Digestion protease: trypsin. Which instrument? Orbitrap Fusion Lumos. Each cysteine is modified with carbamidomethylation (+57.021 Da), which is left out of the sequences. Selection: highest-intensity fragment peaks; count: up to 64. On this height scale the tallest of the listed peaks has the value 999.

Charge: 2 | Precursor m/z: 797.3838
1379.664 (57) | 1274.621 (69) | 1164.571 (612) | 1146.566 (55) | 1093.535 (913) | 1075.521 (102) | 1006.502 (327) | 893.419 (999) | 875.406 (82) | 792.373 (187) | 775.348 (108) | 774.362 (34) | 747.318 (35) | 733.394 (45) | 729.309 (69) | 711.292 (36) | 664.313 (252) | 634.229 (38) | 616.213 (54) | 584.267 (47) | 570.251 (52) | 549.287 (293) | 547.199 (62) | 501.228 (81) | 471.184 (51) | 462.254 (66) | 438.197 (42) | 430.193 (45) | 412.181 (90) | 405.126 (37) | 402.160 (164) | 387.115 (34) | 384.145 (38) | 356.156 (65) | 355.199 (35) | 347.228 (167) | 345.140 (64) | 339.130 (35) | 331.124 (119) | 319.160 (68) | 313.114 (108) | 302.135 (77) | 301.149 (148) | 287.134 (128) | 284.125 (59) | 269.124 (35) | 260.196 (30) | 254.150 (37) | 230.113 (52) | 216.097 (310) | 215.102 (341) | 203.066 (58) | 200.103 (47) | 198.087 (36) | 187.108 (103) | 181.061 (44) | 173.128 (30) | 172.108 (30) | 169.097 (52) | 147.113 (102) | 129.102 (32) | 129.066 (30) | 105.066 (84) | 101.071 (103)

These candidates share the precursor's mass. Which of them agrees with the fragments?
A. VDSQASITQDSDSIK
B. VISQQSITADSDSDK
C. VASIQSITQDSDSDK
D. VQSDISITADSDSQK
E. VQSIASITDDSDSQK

Answer: A
The number of matched b and y ions is 16 for A, 1 for B, 1 for C, 3 for D and 1 for E.

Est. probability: 99%
Ions assigned:
y1	147.11
y2	260.20
y3	347.23
y4	462.25
y5	549.29
y6	664.31
y7	792.37
y8	893.42
y9	1006.50
y10	1093.54
y11	1164.57
y13	1379.66
b2	215.10
b3	302.14
b4	430.19
b5	501.23
y1-H2O	129.10
y7-H2O	774.36
y7-NH3	775.35
y8-H2O	875.41
y10-H2O	1075.52
y11-H2O	1146.57
y12-H2O	1274.62
b3-H2O	284.13
b4-H2O	412.18
b6-H2O	570.25
a2	187.11
int(QA-CO)	172.11
int(SQ-H2O)	198.09
int(QA)	200.10
int(DS)	203.07
int(SQ)	216.10
int(TQ)	230.11
int(SQA-H2O)	269.12
int(SQA)	287.13
int(DSQ-H2O)	313.11
int(DSQ)	331.12
int(TQD)	345.14
int(DSQA)	402.16
int(DSDS)	405.13
imm(Q)	101.07